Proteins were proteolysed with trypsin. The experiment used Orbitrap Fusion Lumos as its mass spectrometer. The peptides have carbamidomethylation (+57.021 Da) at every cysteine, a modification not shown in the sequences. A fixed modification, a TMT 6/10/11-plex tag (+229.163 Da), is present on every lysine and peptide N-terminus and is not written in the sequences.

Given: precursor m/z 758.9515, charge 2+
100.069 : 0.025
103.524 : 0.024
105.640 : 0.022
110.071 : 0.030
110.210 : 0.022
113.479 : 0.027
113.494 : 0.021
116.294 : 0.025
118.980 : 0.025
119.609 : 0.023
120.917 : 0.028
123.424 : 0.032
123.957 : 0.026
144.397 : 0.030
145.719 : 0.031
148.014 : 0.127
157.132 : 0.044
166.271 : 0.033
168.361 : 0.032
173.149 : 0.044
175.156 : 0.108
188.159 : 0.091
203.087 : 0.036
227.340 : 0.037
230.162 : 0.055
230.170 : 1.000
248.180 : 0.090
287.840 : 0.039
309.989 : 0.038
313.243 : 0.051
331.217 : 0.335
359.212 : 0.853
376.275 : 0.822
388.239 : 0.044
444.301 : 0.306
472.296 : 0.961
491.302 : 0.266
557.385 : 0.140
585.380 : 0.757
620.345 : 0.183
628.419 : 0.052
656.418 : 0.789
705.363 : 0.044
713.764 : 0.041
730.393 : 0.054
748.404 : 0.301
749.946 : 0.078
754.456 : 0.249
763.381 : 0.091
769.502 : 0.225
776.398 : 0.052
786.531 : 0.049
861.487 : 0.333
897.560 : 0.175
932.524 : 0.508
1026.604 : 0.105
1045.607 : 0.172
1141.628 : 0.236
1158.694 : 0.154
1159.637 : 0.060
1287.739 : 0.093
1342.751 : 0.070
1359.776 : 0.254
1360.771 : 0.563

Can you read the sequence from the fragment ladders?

The neutral mass calculated from the precursor m/z 758.9515 and charge 2+ is 1515.888 Da.

y series, read from the C-terminus, starting from water plus a proton (19.018):
y1 376.275: +357.257 = K(+229.16)
y2 491.302: +115.027 = D
y3 620.345: +129.043 = E
y4 748.404: +128.059 = Q
y5 861.487: +113.083 = L/I
y6 932.524: +71.037 = A
y7 1045.607: +113.083 = L/I
y8 1158.694: +113.087 = L/I
Spacing between the final y ion and MH+: 358.20 = E with the terminal +229.16

b-ion series, N-terminus onward, starting at 1.007 (a proton):
b1 359.212: +358.205 = E with the terminal +229.16
b2 472.296: +113.084 = L/I
b3 585.380: +113.084 = L/I
b4 656.418: +71.038 = A
b5 769.502: +113.084 = L/I
b6 897.560: +128.058 = Q
b7 1026.604: +129.044 = E
b8 1141.628: +115.024 = D
Remainder from the last b ion to MH+ minus water: 357.26 = K(+229.16)

Calculated mass 1515.891 Da; matched peptide ELIALQEDK. Caveat: nothing in these steps tells L from I.

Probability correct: 99%
Peak annotations: tag ion 230.170, a1 331.217, b1 359.212, y1 376.275, a2 444.301, b2 472.296, y2 491.302, a3 557.385, b3 585.380, y3 620.345, a4 628.419, b4 656.418, y4-H2O 730.393, y4 748.404, parent-H2O++ 749.946, b5 769.502, y5 861.487, b6 897.560, y6 932.524, b7 1026.604, y7 1045.607, b8 1141.628, y8 1158.694